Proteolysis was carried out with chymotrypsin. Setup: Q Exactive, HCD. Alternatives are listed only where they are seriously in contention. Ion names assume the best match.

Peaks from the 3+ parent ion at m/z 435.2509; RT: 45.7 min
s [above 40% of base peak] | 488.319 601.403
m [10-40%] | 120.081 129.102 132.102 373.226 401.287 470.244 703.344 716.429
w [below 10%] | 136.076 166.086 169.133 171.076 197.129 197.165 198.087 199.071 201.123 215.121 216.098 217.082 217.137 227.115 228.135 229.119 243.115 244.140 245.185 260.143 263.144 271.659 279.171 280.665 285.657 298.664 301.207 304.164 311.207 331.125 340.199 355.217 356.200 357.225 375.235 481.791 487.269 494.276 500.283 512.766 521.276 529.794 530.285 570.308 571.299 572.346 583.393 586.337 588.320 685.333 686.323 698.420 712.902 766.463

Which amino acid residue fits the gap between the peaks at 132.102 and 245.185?
Here the gap is 113.083, a match for leucine or isoleucine (L/I) with its residue mass of 113.084.

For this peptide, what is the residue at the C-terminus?
Leucine or isoleucine [L/I].

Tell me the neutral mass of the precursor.
That works out to 1302.731 Da: (m/z − 1.00728) × 3.

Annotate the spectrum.
y1 +L	132.102
y2 +I	245.185
y3 +R	401.287
y4 +S	488.319
y5 +L	601.403
y5²⁺	301.207
y6 +D	716.429
b2 +KM	260.143
b3 +I	373.226
b4 +N	487.269
b4²⁺	244.140
b5 +T	588.320
b6 +D	703.344
b9²⁺ +LSR	530.285
y5-H2O	583.393
y6-H2O	698.420
b2-NH3	243.115
b3-H2O	355.217
b3-NH3	356.200
b4-NH3	470.244
b5-H2O	570.308
b5-H2O²⁺	285.657
b6-H2O	685.333
b6-NH3	686.323
b9-H2O²⁺	521.276
int. NT-H2O	198.087
int. TD-H2O	199.071
int. LS	201.123
int. NT	216.098
int. TD	217.082
int. IN	228.135
int. DL	229.119
int. NTD	331.125
int. LSR	357.225

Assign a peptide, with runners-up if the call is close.
1) KMINTDLSRIL: 0.99